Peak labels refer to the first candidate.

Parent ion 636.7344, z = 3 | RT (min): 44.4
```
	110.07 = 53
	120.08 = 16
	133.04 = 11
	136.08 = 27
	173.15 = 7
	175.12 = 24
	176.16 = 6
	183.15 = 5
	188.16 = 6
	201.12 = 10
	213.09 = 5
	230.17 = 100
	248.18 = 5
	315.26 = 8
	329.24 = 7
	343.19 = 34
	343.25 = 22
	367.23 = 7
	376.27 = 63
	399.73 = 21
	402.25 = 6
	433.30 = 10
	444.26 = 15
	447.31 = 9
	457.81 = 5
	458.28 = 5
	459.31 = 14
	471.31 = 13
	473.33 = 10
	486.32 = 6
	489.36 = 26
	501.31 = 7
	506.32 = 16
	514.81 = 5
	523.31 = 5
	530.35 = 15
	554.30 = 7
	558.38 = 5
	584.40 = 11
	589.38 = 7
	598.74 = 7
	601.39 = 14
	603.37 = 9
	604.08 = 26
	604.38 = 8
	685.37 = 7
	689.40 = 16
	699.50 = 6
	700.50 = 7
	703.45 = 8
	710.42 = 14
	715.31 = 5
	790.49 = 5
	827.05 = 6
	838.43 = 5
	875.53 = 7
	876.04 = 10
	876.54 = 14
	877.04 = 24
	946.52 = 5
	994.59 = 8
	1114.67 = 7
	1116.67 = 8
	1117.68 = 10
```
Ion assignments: 376.27 y1 | 489.36 y2 | 604.38 y3 | 703.45 y4 | 994.59 y7 | 790.49 y10^2 | 329.24 b1 | 444.26 b2 | 457.81 b4^2 | 486.32 b5^2 | 603.37 b7^2 | 710.42 b9^2 | 110.07 Imm-H | 230.17 whole tag
Rank 1: [TMT6plex]-VDLK[TMT6plex]GPHVDLK[TMT6plex]
Certainty: confident
Elemental formula: C79[13C]12H153N18[15N]3O22; Precursor error: +0.1 ppm; Matched intensity: 38%; Cleavages seen: 8 of 10; Protein: AHNAK nucleoprotein 2 (Ahnak2, A0A7N9VR94); Order taken from the database: L3-K4, P6-H7

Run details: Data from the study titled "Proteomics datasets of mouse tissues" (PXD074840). Source species: Mus musculus. Recorded for this sample: strain: C57BL/6N; sex: male and female mixed in TMT set. Proteolytic enzyme: trypsin. Tandem mass spectra were obtained on Orbitrap Exploris 240 by means of HCD fragmentation.